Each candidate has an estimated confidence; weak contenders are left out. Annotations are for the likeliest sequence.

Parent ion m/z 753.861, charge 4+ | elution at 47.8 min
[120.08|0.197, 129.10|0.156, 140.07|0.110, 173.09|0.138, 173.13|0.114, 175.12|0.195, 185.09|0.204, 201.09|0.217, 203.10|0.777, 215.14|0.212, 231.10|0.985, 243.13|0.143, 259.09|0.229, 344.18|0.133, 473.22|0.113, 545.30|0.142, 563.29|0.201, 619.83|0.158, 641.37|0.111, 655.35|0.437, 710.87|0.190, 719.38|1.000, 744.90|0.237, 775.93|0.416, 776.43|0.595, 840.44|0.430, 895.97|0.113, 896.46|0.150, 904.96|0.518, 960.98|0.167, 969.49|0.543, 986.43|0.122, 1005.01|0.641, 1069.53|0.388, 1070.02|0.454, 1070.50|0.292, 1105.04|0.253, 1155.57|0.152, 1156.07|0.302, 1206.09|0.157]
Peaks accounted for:
mz,ion
173.09,internal TA
175.12,y1
201.09,internal AE
203.10,a2
215.14,internal LT
231.10,b2
243.13,internal EL
259.09,internal EE
344.18,b3
473.22,b4
545.30,y4
563.29,y9++
619.83,y10++
655.35,y11++
710.87,y12-NH3++
719.38,y12++
775.93,y13++
776.43,y13++ iso1
840.44,y14++
895.97,y15-H2O++
896.46,y15-NH3++
904.96,y15++
960.98,y16-NH3++
969.49,y16++
986.43,b9-H2O
1005.01,y17++
1069.53,y18++
1105.04,y19++
1155.57,y20++
1156.07,y20++ iso1
1206.09,y21++
Candidates: {"TELEETTAEAEEEIQALTAHRDEIQR": 0.99}
Elemental formula: C124H202N36O51
Share of listed intensity explained: 84%
Bonds covered: 18 of 25
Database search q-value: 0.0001
Protein match: Citron Rho-interacting kinase (CIT, O14578)
Protein's organism: Homo sapiens
Stretches of unproven order: T1-E2, T18-D22, E23-Q25

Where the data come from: The sample analysed here came from Homo sapiens. Cleaved with trypsin. For these measurements the instrument was Orbitrap Exploris 480 and fragmentation was done by HCD.